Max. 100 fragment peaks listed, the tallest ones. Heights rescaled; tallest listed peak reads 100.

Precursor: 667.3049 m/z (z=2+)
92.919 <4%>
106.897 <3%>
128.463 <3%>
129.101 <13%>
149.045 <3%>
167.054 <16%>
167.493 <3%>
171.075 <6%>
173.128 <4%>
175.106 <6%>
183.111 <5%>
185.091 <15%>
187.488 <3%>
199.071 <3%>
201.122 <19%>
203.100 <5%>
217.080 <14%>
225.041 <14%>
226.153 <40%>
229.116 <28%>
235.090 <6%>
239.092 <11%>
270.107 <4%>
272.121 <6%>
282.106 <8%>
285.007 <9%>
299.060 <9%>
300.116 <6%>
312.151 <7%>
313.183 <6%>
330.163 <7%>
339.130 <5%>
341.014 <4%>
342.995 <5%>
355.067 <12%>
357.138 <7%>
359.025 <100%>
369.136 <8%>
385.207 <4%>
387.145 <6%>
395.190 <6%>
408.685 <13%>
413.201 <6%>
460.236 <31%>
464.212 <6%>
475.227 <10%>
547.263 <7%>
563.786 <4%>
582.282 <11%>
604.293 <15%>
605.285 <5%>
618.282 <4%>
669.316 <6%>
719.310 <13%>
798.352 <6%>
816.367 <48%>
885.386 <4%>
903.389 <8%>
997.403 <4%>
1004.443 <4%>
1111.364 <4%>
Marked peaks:
201.122	a_2
217.080	y_2-H2O
229.116	b_2
235.090	y_2
270.107	int PN[Deamidated]G
282.106	int SPN[Deamidated]-H2O
300.116	int SPN[Deamidated]
312.151	b_3-H2O
313.183	int SPK
330.163	b_3
357.138	int SPN[Deamidated]G
408.685	y_8^2
413.201	b_4-H2O
460.236	y_4
547.263	y_5
582.282	int PN[Deamidated]GSPK
604.293	y_6
719.310	y_7
798.352	y_8-H2O
816.367	y_8
885.386	y_9-H2O
903.389	y_9
1004.443	y_10
Candidate: IDTTSPN[Deamidated]GSPKSE - near certain, 99%
Modified residues: deamidation on N7 | Calculated monoisotopic mass: 1332.6045 Da | Error: -6.9 ppm | Share of listed intensity explained: 43% | Bond coverage: 9 of 12 | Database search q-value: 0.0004 | Protein: DNA-directed RNA polymerase subunit alpha (rpoA, A0A0K2G9L2) | Neutral mass: 1332.595 Da | Stretches of unproven order: I1-D2, P10-K11, S12-E13

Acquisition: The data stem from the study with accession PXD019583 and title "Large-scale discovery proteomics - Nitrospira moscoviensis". Sample from Nitrospira moscoviensis. Recorded for this sample: run type: fraction series; strain: M-1; genome: NZ_CP011801.1; material: cells; medium: NOB mineral salts medium with nitrite; setting: membrane bioreactor, steady state; extract: soluble protein fraction, high pH reversed-phase fractionated; fraction: high pH fraction 1. Cleavage enzyme: trypsin. Instrument used: Q Exactive.